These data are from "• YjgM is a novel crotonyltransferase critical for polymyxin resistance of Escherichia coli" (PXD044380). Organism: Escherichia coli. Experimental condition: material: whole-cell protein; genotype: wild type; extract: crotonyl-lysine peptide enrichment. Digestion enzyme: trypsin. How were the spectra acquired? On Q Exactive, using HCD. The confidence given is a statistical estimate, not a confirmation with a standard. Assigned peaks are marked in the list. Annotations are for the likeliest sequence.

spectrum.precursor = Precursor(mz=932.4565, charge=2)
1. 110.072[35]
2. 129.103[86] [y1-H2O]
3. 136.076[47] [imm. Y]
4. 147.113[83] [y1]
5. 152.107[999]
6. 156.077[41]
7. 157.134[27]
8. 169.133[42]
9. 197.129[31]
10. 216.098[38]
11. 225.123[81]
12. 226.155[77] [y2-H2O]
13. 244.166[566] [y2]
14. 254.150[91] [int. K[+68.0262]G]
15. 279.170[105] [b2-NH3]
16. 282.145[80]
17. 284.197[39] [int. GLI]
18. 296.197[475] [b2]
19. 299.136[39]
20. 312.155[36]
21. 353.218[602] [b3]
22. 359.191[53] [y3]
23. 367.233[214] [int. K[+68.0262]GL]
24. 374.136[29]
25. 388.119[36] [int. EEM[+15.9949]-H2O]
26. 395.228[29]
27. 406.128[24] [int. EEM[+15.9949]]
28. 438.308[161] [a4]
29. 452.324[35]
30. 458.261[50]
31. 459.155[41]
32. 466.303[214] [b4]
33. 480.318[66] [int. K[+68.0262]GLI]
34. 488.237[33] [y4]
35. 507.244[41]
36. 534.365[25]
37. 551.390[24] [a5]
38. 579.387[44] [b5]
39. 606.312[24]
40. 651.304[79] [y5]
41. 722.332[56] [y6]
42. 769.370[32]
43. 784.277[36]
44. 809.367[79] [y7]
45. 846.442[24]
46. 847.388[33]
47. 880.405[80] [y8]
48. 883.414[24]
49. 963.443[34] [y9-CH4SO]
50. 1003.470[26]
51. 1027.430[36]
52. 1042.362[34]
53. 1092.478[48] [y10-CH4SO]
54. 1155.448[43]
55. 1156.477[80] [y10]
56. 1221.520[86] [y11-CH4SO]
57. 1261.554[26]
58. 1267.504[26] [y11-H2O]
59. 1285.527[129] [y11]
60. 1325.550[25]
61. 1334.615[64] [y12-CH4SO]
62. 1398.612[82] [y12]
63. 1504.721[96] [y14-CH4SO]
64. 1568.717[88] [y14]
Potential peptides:
1. VK[+68.0262]GLIEEM[+15.9949]ASAYEDPK	very strong
Formula: C82H130N18O29S
Mass error: +0.7 ppm
Matched intensity: 66%
Backbone bonds with an ion: 13 of 15
Source protein: Trigger factor (tig, P0A851)
Position in protein: 367-382
Measured neutral mass: 1862.898 Da